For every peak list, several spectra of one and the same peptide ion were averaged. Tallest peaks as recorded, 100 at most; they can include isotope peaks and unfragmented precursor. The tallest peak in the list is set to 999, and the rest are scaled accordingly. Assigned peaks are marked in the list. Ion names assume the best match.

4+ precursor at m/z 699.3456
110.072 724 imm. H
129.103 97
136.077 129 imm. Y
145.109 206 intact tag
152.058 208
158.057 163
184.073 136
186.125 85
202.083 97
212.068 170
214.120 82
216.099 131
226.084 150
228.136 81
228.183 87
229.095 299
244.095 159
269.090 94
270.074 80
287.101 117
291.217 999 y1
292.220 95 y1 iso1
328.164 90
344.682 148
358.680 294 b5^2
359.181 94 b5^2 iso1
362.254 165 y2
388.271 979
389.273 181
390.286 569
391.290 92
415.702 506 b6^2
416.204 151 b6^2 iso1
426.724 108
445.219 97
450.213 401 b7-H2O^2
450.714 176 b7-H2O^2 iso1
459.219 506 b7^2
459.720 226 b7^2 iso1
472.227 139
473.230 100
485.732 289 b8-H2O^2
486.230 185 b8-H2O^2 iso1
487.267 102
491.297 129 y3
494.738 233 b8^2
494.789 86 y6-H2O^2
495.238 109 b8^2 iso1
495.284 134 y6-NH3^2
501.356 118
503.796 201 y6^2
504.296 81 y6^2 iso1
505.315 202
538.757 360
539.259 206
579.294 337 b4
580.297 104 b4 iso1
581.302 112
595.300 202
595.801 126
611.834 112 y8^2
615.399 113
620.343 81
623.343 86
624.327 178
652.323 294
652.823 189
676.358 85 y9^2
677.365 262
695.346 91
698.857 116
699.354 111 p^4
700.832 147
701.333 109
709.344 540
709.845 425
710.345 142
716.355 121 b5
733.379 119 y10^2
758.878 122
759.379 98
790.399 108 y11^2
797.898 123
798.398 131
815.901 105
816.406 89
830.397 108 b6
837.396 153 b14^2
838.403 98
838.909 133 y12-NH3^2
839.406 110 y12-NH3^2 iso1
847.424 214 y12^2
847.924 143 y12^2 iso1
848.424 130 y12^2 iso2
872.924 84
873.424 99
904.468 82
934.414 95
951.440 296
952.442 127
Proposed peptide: [iTRAQ4plex]-YVGDHNSAINNNETDQK[iTRAQ4plex]DEAK[iTRAQ4plex] 0.99
Calculated monoisotopic mass: 2793.3531 Da | Share of listed intensity explained: 44% | Bond coverage: 15 of 20

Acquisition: The sample was sourced from Plasmodium falciparum. Fragmentation was done with HCD.